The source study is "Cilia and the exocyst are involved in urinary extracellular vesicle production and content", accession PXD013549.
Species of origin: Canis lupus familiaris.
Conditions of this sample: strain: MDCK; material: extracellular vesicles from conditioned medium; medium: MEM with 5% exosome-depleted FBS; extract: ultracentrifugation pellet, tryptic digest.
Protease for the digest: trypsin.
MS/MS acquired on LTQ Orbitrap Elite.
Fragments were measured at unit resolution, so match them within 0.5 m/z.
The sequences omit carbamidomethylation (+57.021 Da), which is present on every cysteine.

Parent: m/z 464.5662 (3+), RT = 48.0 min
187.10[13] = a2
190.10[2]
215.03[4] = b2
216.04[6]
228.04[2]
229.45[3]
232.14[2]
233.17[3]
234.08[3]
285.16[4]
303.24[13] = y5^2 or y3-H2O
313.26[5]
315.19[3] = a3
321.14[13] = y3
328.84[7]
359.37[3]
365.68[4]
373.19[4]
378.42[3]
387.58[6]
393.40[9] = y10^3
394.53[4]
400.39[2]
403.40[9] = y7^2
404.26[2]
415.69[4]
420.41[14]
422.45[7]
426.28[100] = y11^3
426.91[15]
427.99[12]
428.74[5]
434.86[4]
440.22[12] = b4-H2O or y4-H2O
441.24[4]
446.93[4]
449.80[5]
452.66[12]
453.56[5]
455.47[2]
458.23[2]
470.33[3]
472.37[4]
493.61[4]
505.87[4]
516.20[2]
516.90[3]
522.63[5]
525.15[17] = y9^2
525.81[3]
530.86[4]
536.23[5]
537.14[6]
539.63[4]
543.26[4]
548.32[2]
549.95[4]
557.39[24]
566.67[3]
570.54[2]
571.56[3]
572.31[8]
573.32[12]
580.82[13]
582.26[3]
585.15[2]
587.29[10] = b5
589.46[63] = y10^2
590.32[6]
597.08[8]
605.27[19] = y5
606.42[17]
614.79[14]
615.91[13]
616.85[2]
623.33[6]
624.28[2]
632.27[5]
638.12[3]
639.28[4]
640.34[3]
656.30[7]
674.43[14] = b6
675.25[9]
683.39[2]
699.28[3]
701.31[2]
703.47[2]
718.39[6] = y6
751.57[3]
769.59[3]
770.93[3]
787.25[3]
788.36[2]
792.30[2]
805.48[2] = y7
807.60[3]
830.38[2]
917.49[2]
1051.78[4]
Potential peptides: {"DVKDESLFHSSK": "99%"}
Modified residues: none
Monoisotopic mass: 1390.6729 Da
Explained intensity: 42%